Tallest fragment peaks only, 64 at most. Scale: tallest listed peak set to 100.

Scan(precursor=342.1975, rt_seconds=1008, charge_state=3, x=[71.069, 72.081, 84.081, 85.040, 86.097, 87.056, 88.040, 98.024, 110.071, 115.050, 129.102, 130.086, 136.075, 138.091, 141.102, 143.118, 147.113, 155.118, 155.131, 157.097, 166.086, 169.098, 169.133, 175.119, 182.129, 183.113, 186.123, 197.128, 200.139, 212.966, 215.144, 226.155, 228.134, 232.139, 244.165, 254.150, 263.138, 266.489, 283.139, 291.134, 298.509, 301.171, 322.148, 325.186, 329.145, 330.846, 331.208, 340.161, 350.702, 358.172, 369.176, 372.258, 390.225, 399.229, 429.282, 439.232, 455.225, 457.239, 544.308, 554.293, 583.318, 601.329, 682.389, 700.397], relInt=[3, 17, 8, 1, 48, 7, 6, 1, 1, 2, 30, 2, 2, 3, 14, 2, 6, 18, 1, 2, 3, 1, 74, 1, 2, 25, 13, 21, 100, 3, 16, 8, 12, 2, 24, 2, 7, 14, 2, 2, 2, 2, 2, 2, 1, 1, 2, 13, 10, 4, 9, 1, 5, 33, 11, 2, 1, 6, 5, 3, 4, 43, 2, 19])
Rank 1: NLPVGDGKPK
Chance of being right: 0.99
Other possibilities: none
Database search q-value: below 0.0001 | Source protein: Glycine N-acyltransferase (GLYAT, Q2KIR7) | Organism: Bos taurus | Measured neutral mass: 1023.571 Da | Stretches of unproven order: N1-L2
Identified fragments: imm. V 72.081, imm. K-17 84.081, imm. L/I 86.097, a1 87.056, imm. D 88.040, y1-18 129.102, y1-17 130.086, y1 147.113, internal-VG 157.097, internal-PV-28 169.133, internal-GK 186.123, internal-PV 197.128, a2 200.139, y4^2 215.144, y2-18 226.155, b2 228.134, y2 244.165, internal-PVG 254.150, y8^3 266.489, y6^2 301.171, b3 325.186, internal-VGDG 329.145, y7^2 350.702, internal-GDGK 358.172, internal-PVGD 369.176, y3 372.258, y8-18^2 390.225, y8^2 399.229, y4 429.282, y5 544.308, internal-PVGDGK 554.293, y6-18 583.318, y6 601.329, y7-18 682.389, y7 700.397

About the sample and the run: The sample comes from Bos taurus. Proteins were subjected to digestion with trypsin. The experiment used Q Exactive HF as its mass spectrometer.